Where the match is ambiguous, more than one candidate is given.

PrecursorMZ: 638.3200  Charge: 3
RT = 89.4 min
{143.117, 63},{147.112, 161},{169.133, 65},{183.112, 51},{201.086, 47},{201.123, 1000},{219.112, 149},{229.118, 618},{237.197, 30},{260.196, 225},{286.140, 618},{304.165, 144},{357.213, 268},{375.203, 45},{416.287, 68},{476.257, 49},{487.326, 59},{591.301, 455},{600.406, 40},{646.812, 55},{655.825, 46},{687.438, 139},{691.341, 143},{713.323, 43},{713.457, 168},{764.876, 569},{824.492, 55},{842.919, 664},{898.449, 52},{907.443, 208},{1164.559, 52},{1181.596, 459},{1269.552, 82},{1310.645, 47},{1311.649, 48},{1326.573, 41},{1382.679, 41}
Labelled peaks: no ion series assigned
Rank 1: no reliable match
Measured neutral mass: 1911.938 Da

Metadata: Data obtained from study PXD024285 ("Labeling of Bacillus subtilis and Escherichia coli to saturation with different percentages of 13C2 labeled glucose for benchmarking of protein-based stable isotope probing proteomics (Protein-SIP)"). The study covers Escherichia coli and Bacillus subtilis subsp. subtilis 6051-HGW. Cleaved with trypsin. Acquisition: HCD on Q Exactive Plus.